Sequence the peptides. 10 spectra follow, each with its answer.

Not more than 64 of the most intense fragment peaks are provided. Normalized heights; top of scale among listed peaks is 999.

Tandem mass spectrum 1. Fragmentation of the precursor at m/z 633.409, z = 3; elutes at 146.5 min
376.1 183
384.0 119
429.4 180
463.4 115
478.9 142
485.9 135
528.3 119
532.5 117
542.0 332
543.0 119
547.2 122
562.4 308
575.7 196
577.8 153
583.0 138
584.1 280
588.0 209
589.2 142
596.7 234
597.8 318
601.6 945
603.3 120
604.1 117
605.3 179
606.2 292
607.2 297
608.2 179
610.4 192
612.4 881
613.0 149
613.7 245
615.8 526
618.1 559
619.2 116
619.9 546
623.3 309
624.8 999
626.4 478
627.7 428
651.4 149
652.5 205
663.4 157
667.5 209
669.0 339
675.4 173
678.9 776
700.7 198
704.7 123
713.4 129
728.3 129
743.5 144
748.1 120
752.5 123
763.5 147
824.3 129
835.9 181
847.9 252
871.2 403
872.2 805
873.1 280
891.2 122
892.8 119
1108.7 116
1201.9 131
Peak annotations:
- y1+, 376.1
- y2+, 562.4
- y3+, 675.4
- y7++, 678.9
- b2+, 429.4
- b7++, 612.4
- b8++, 669.0
- prec-H2O+++, 627.7
Best candidate: [TMT6plex]-AQIPQK[TMT6plex]VLWK[TMT6plex]
Confidence: highly likely
Not ruled out: none
Modifications: a TMT 6/10/11-plex tag on the N-terminus, a TMT 6/10/11-plex tag on K6 and a TMT 6/10/11-plex tag on K10
Chemical formula: C82[13C]12H155N18[15N]3O19
Termini: one end was not made by the enzyme

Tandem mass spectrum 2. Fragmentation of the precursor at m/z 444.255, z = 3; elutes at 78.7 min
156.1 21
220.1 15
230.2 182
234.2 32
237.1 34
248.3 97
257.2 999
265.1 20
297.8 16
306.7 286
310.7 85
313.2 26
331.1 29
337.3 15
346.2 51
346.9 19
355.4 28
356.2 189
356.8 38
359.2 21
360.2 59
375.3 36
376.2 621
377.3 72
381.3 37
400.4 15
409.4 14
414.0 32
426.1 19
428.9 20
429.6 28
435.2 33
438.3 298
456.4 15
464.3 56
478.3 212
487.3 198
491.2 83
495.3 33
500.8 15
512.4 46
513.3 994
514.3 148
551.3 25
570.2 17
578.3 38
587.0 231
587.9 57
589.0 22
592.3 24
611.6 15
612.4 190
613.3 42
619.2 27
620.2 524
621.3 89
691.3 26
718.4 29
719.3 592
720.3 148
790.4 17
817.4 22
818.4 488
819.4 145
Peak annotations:
- y1+, 376.2
- y2+, 513.3
- y2++, 257.2
- y3+, 612.4
- y3++, 306.7
- y4++, 356.2
- b1+, 331.1
- b2+, 491.2
- b3+, 620.2
- b3++, 310.7
- b4+, 719.3
- b4++, 360.2
- b5+, 818.4
- b6++, 478.3
- y2-H2O+, 495.3
- a3+, 592.3
- prec-H2O+++, 438.3
- y1+ 13C, 377.3
- y2+ 13C, 514.3
- y3+ 13C, 613.3
- b3+ 13C, 621.3
- b4+ 13C, 720.3
- b5+ 13C, 819.4
Best candidate: [TMT6plex]-TC[Carbamidomethyl]EVVHK[TMT6plex]
Confidence: almost certain
Not ruled out: none
Modifications: a TMT 6/10/11-plex tag on the N-terminus, carbamidomethylation on C2 and a TMT 6/10/11-plex tag on K7
Chemical formula: C52[13C]8H101N13[15N]2O16S
Termini: one end was not made by the enzyme

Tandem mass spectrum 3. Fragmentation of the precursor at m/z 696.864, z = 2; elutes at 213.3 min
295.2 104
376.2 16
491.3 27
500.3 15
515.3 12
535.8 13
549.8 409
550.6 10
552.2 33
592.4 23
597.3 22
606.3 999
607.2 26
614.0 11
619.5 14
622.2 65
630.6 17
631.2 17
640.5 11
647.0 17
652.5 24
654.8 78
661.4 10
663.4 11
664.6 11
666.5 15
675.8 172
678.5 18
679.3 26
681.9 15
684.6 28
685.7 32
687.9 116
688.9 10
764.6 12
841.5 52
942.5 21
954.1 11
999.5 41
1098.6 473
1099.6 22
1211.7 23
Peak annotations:
- y2+, 295.2
- y5+, 552.2
- b5+, 841.5
- b6+, 942.5
- b7+, 999.5
- b8+, 1098.6
- b9+, 1211.7
- prec-H2O++, 687.9
- b8+ 13C, 1099.6
Best candidate: [TMT6plex]-GLDYYTGVIY
Confidence: almost certain
Not ruled out: none
Modifications: a TMT 6/10/11-plex tag on the N-terminus
Chemical formula: C64[13C]4H98N11[15N]O19
Termini: one end was not made by the enzyme

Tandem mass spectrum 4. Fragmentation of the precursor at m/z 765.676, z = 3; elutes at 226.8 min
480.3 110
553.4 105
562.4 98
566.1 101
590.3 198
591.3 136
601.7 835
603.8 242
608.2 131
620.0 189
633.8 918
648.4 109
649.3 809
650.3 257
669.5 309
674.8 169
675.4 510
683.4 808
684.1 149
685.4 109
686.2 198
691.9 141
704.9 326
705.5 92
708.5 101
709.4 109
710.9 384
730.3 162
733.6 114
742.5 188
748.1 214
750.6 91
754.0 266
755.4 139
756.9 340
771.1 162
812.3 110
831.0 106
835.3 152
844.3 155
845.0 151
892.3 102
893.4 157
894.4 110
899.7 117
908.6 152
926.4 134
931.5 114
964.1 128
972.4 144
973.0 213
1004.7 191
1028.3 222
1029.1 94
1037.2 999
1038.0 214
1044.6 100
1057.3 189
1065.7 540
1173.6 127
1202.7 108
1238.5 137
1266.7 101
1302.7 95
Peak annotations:
- y4+, 480.3
- y5+, 608.2
- y6+, 755.4
- y7+, 812.3
- y8+, 926.4
- y9+, 1057.3
- b4+, 649.3
- b6+, 893.4
- b9+, 1238.5
- b9++, 620.0
- b11++, 742.5
- b12++, 771.1
- b13++, 844.3
- b14++, 908.6
- b15++, 972.4
- b16++, 1037.2
- b17++, 1065.7
- y5-H2O+, 590.3
- b4+ 13C, 650.3
- b6+ 13C, 894.4
Best candidate: [TMT6plex]-QAGYPFTEDMNGFQQEGF
Confidence: highly likely
Not ruled out: none
Modifications: a TMT 6/10/11-plex tag on the N-terminus
Chemical formula: C100[13C]4H144N23[15N]O33S
Termini: one end was not made by the enzyme

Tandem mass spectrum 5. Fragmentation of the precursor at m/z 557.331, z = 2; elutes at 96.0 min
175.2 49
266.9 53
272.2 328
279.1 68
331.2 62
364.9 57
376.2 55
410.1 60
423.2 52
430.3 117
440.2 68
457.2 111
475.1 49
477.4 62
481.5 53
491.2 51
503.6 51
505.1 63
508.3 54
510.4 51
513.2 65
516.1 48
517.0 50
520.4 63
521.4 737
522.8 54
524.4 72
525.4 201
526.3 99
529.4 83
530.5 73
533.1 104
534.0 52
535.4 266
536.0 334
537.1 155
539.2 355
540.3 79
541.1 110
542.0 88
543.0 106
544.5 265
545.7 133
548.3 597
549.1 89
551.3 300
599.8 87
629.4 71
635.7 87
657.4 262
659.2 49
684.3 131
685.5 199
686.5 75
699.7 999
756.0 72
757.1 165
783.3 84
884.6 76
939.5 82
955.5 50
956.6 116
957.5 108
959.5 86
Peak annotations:
- y1+, 175.2
- y5+, 457.2
- y7+, 684.3
- y8+, 783.3
- b1+, 331.2
- b2+, 430.3
- b4+, 657.4
- b8+, 939.5
- y5-NH3+, 440.2
- b3-NH3+, 541.1
- a4+, 629.4
- prec-H2O++, 548.3
Best candidate: [TMT6plex]-TVQVPGAGR
Confidence: almost certain
Not ruled out: none
Modifications: a TMT 6/10/11-plex tag on the N-terminus
Chemical formula: C45[13C]4H85N14[15N]O14
Protein match: Glycine N-methyltransferase (Gnmt, P13255)
Termini: one end was not made by the enzyme

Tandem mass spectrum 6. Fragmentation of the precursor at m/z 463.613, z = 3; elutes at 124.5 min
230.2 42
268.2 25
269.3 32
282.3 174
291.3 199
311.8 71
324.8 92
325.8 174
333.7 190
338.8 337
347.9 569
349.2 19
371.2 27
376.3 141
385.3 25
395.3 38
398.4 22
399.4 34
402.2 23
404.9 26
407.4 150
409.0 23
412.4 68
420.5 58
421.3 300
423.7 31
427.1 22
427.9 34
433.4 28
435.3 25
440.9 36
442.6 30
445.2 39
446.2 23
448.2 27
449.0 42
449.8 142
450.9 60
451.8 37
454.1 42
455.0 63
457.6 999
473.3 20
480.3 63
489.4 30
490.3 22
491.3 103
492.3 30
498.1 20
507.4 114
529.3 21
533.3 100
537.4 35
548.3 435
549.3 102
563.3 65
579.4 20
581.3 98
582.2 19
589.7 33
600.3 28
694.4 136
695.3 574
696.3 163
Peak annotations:
- y1+, 376.3
- y2+, 491.3
- y3+, 548.3
- y4+, 695.3
- b2+, 480.3
- b3+, 581.3
- b3++, 291.3
- b4+, 694.4
- b4++, 347.9
- b5++, 421.3
- b6++, 449.8
- b7++, 507.4
- y2-H2O+, 473.3
- b3-H2O+, 563.3
- b4-H2O++, 338.8
- prec-H2O+++, 457.6
- y2+ 13C, 492.3
- y3+ 13C, 549.3
- b3+ 13C, 582.2
- y4+ 13C, 696.3
Best candidate: [TMT6plex]-IHTLFGDK[TMT6plex]
Confidence: highly likely
Not ruled out: [TMT6plex]-LHTLFGDK[TMT6plex] (less likely)
Leucine and isoleucine cannot be told apart here.
Modifications: a TMT 6/10/11-plex tag on the N-terminus and a TMT 6/10/11-plex tag on K8
Chemical formula: C59[13C]8H107N13[15N]2O16
Termini: one end was not made by the enzyme

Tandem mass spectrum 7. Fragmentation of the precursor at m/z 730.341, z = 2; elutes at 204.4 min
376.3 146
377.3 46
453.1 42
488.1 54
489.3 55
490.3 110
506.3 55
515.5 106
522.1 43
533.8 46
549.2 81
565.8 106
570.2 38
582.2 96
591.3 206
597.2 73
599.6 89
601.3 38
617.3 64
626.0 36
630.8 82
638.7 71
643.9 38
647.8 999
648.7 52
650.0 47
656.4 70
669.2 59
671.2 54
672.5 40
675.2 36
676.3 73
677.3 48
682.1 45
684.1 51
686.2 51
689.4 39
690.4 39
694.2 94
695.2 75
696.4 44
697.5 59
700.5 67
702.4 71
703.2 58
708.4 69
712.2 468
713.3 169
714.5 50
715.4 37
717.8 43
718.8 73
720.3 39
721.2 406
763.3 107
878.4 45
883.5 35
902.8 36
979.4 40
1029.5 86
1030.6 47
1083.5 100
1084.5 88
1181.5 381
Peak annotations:
- y5+, 582.2
- y8+, 883.5
- b2+, 506.3
- b5+, 763.3
- b6+, 878.4
- b7+, 979.4
- b9+, 1181.5
- y3-H2O+, 376.3
- y10-H2O+, 1083.5
- b2-H2O+, 488.1
- a3+, 549.2
- prec-H2O++, 721.2
- y3-H2O+ 13C, 377.3
Best candidate: [TMT6plex]-EFAGEDTSDLF
Confidence: almost certain
Not ruled out: none
Modifications: a TMT 6/10/11-plex tag on the N-terminus
Chemical formula: C62[13C]4H95N12[15N]O24
Termini: one end was not made by the enzyme

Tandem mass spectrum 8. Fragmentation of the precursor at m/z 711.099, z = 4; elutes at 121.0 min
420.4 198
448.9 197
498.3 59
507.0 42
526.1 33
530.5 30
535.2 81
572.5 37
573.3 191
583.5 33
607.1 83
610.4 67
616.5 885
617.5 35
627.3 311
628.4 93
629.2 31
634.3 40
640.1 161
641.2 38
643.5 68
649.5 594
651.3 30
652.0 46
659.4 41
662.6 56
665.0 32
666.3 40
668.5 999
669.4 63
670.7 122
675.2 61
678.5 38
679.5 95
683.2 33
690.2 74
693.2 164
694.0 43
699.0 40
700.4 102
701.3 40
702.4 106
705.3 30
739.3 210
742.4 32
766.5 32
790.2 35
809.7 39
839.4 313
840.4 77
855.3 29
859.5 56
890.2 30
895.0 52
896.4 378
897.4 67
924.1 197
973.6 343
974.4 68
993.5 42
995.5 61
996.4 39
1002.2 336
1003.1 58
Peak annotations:
- y5+, 627.3
- y6+, 742.4
- y7+, 839.4
- y7++, 420.4
- y8+, 896.4
- y8++, 448.9
- y9+, 995.5
- b12+++, 535.2
- b13+++, 573.3
- b14++, 924.1
- b15++, 973.6
- b15+++, 649.5
- b16++, 1002.2
- b16+++, 668.5
- b18+++, 739.3
- b4+ or b14+++, 616.5
- y5+ 13C, 628.4
- y7+ 13C, 840.4
- y8+ 13C, 897.4
- y9+ 13C, 996.4
Best candidate: [TMT6plex]-ASIDQGHINHNWDEVGPDPNQLR
Confidence: almost certain
Not ruled out: none
Modifications: a TMT 6/10/11-plex tag on the N-terminus
Chemical formula: C119[13C]4H186N37[15N]O40
Termini: one end was not made by the enzyme

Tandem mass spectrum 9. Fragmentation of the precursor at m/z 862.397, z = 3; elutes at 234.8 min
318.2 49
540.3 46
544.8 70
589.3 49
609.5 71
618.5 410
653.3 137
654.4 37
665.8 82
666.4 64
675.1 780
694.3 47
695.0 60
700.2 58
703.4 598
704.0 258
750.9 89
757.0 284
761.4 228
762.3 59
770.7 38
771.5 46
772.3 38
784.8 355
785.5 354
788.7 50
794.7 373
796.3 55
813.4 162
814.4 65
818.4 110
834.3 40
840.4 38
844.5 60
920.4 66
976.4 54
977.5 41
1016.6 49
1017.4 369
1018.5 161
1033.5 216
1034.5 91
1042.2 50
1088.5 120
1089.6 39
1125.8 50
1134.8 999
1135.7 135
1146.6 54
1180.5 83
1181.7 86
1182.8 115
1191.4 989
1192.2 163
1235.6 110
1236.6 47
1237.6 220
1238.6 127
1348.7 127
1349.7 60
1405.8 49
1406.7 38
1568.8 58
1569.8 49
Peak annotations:
- y2+, 318.2
- y8+, 1017.4
- y9+, 1180.5
- y10+, 1237.6
- b4+, 589.3
- b6+, 761.4
- b9+, 1088.5
- b10+, 1235.6
- b10++, 618.5
- b11+, 1348.7
- b11++, 675.1
- b12+, 1405.8
- b12++, 703.4
- b13+, 1568.8
- b13++, 784.8
- b17++, 1042.2
- b19++, 1134.8
- b20++, 1191.4
- y7-NH3+, 840.4
- b10-H2O++, 609.5
- b11-H2O++, 665.8
- b12-H2O++, 694.3
- b6+ 13C, 762.3
- y8+ 13C, 1018.5
- b9+ 13C, 1089.6
- b10+ 13C, 1236.6
- y10+ 13C, 1238.6
- b11+ 13C, 1349.7
- b12+ 13C, 1406.7
- b13+ 13C, 1569.8
Best candidate: [TMT6plex]-GNSTGDTPEFLGYC[Carbamidomethyl]PQENALW
Confidence: highly likely
Not ruled out: none
Modifications: a TMT 6/10/11-plex tag on the N-terminus and carbamidomethylation on C14
Chemical formula: C111[13C]4H166N27[15N]O38S
Termini: one end was not made by the enzyme

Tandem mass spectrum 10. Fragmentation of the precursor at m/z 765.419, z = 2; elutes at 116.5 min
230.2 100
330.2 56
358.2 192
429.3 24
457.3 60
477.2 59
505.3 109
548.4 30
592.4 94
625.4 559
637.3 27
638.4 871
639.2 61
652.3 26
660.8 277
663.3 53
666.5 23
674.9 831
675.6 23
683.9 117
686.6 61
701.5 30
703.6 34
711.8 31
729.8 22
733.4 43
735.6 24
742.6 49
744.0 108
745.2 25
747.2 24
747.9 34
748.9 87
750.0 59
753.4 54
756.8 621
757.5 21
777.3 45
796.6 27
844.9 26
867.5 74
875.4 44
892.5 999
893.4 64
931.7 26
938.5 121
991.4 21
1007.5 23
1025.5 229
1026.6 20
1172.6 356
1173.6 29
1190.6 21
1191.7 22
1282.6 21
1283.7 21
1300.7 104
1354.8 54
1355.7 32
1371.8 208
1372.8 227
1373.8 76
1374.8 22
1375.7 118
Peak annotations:
- y3+, 638.4
- y4+, 753.4
- y5+, 867.5
- y6+, 938.5
- y7+, 1025.5
- y8+, 1172.6
- b1+, 358.2
- b2+, 505.3
- b3+, 592.4
- b4+, 663.3
- b5+, 777.3
- b6+, 892.5
- b7++, 625.4
- b8++, 674.9
- y7-H2O+, 1007.5
- b6-NH3+, 875.4
- a1+, 330.2
- a2+, 477.2
- prec-H2O++, 756.8
- b6+ 13C, 893.4
- y7+ 13C, 1026.6
- y8+ 13C, 1173.6
Best candidate: [TMT6plex]-QFSANDK[TMT6plex]VY
Confidence: almost certain
Not ruled out: none
Modifications: a TMT 6/10/11-plex tag on the N-terminus and a TMT 6/10/11-plex tag on K7
Chemical formula: C64[13C]8H110N14[15N]2O20
Protein match: Phosphoglucomutase-1 (Pgm1, P38652)
Termini: one end was not made by the enzyme

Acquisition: Source organism: Rattus norvegicus. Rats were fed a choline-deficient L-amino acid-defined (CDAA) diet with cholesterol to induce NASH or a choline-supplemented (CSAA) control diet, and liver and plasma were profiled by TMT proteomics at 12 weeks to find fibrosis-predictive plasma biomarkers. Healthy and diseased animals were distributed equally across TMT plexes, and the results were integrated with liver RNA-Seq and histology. Conditions of this sample: strain: Han Wistar (RjHan:WI); time: 12 weeks on diet; diet: CDAA and CSAA animals mixed in one TMT plex. The protein sample was treated with trypsin for digestion. Setup: Orbitrap Fusion Lumos, CID. Fragment m/z values are accurate only to about 0.5.